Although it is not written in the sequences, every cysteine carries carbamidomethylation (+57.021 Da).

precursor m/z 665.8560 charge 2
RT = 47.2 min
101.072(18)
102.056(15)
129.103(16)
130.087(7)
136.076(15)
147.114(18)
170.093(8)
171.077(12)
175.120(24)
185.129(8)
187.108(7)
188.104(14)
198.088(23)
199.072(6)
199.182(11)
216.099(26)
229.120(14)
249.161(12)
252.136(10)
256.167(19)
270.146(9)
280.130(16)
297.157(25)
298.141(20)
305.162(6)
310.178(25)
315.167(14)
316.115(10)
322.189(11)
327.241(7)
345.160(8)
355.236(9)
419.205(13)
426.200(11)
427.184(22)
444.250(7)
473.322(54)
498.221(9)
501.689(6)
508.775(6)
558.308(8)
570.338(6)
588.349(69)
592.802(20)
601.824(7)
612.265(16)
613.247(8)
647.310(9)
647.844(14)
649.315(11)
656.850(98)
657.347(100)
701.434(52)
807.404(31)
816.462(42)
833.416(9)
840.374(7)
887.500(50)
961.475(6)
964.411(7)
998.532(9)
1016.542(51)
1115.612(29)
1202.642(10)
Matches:
1. QSVEADIN[Deamidated]GLRK (confidence 0.99)
Molecular formula: C55H95N17O21; Calculated monoisotopic mass: 1329.6888 Da; Precursor error: +6.5 ppm; Explained intensity: 74%; Cleavages seen: 9 of 11; Protein match: Keratin, type I cytoskeletal 24 (KRT24, Q2M2I5); Residues: 242-253; Observed mass: 1329.697 Da; Residues whose order the peaks leave open: G9-R11
Assignments: a1+ = 101.072, imm E = 102.056, y1-H2O+ = 129.103, y1-NH3+ = 130.087, y1+ = 147.114, int(SV) = 187.108, a2+ = 188.104, b2-H2O+ = 198.088, b2-NH3+ = 199.072, b2+ = 216.099, int(VE) = 229.120, b3-H2O+ = 297.157, b3-NH3+ = 298.141, b3+ = 315.167, int(EAD) = 316.115, b4-H2O+ = 426.200, b4-NH3+ = 427.184, y8++ = 444.250, y4+ = 473.322, b5-NH3+ = 498.221, y9++ = 508.775, y10++ = 558.308, y5+ = 588.349, b11++ = 592.802, y11++ = 601.824, b6-H2O+ = 612.265, b6-NH3+ = 613.247, p-H2O++ = 656.850, p-NH3++ = 657.347, y6+ = 701.434, y7+ = 816.462, b8-H2O+ = 840.374, y8+ = 887.500, y9-H2O+ = 998.532, y9+ = 1016.542, y10+ = 1115.612, y11+ = 1202.642

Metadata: organism=Homo sapiens. Experimental condition: material: saliva; clinical group: healthy. Digestion: trypsin. The method of fragmentation was HCD.